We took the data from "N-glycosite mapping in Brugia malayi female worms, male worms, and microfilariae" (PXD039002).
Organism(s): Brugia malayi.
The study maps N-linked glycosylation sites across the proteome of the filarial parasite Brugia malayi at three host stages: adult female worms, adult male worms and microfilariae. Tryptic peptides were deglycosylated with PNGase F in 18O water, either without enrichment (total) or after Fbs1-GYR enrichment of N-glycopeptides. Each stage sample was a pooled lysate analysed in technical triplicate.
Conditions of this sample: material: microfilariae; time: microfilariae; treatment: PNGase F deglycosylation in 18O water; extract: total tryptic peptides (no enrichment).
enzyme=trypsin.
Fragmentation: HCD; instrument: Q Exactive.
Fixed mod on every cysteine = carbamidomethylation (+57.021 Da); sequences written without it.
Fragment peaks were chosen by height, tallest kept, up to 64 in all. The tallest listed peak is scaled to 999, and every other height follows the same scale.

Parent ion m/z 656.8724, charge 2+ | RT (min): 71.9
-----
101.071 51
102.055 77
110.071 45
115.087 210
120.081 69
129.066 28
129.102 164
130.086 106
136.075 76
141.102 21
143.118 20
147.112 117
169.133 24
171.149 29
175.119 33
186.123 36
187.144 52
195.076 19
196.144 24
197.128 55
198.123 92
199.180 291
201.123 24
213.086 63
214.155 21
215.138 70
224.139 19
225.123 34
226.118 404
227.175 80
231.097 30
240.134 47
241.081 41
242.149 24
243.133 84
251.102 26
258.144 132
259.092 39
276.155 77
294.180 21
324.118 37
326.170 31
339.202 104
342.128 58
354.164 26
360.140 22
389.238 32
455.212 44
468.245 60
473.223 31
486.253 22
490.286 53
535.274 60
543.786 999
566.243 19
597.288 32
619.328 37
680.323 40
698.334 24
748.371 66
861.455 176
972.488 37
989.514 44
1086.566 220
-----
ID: LIPQLEETIEK [very high, 99%]
Mods: none
Elemental formula: C59H101N13O20
Calculated mass: 1311.7286 Da
Mass error: +1.3 ppm
Bonds covered: 9 of 10
Observed mass: 1311.730 Da
Order taken from the database: none
Assignments: 101.071: imm Q, 102.055: imm E, 129.102: y1-H2O, 130.086: y1-NH3, 147.112: y1, 187.144: int TI-CO, 197.128: int TI-H2O, 198.123: int PQ-CO, 199.180: a2, 213.086: int ET-H2O, 214.155: int QL-CO, 215.138: int TI, 225.123: int LE-H2O, 226.118: int PQ, 227.175: b2, 231.097: int ET, 241.081: int EE-H2O, 242.149: int QL, 243.133: int LE, 258.144: y2-H2O, 259.092: int EE, 276.155: y2, 339.202: int IPQ, 342.128: int EET-H2O, 360.140: int EET, 389.238: y3, 468.245: int PQLE, 473.223: int LEET, 486.253: y8-H2O^2+, 490.286: y4, 535.274: y9-NH3^2+, 543.786: y9^2+, 597.288: int PQLEE, 619.328: y5, 698.334: int PQLEET, 748.371: y6, 861.455: y7, 972.488: y8-NH3, 989.514: y8, 1086.566: y9